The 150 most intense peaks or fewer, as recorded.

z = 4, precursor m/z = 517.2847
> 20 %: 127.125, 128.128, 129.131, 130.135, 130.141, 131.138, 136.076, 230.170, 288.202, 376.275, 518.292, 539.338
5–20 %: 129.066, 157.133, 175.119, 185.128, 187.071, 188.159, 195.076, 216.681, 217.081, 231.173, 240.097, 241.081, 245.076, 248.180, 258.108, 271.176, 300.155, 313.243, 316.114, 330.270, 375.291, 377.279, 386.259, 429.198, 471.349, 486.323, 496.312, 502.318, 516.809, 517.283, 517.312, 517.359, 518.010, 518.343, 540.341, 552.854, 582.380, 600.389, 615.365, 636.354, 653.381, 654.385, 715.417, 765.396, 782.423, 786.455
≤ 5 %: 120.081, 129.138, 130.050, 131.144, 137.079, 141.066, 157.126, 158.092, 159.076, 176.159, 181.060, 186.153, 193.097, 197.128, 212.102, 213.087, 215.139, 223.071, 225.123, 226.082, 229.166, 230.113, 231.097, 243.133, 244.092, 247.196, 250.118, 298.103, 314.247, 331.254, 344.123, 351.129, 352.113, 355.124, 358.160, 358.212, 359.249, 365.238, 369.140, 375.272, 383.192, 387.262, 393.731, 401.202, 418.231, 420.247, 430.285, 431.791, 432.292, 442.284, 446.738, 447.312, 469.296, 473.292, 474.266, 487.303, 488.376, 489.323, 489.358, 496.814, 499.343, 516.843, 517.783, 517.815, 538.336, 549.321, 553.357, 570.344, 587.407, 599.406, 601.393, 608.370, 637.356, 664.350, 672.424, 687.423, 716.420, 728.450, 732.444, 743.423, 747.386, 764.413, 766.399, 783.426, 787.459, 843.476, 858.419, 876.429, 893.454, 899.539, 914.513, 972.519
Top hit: LADELK(+229.16)QEQENYK(+229.16) (prob. 98%)
Modifications: a TMT 6/10/11-plex tag on K6 and a TMT 6/10/11-plex tag on K13
Theoretical neutral mass: 2065.1097 Da
Bond coverage: 8 of 12
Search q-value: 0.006
Protein match: Paramyosin (A0A286QYA2)
Location: 688-700
Residues whose order the peaks leave open: L1-A2, L5-K6, Q7-Q9
Peak labels: {"230.170": "whole tag", "376.275": "y1", "131.138": "reporter ion", "130.141": "reporter ion", "129.131": "reporter ion", "539.338": "y2", "127.125": "reporter ion", "128.128": "reporter ion", "130.135": "reporter ion", "136.076": "Y immonium", "653.381": "y3", "157.133": "a2", "636.354": "y3-NH3", "715.417": "int DELK(+229.16)", "185.128": "b2", "377.279": "y1 13C", "300.155": "b3", "517.283": "prec^4", "765.396": "y4-NH3", "540.341": "y2 13C", "231.173": "whole tag 13C", "600.389": "int ELK(+229.16)", "316.114": "int ADE", "429.198": "b4", "582.380": "int ELK(+229.16)-H2O", "782.423": "y4", "654.385": "y3 13C", "615.365": "int K(+229.16)QE", "728.450": "int ELK(+229.16)Q", "401.202": "a4", "358.160": "int DEL", "716.420": "int DELK(+229.16) 13C", "599.406": "int LK(+229.16)Q", "899.539": "b6", "637.356": "y3-NH3 13C", "893.454": "y5-NH3", "783.426": "y4 13C", "359.249": "y1-NH3", "743.423": "int K(+229.16)QEQ", "601.393": "int ELK(+229.16) 13C", "137.079": "Y immonium 13C", "446.738": "y5-H2O^2", "766.399": "y4-NH3 13C", "129.138": "reporter ion", "764.413": "y4-H2O", "131.144": "reporter ion", "298.103": "int ADE-H2O"}

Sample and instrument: Species of origin: Haliotis discus hannai. Proteolysis was carried out with trypsin. For these measurements the instrument was LTQ FT and fragmentation was done by HCD.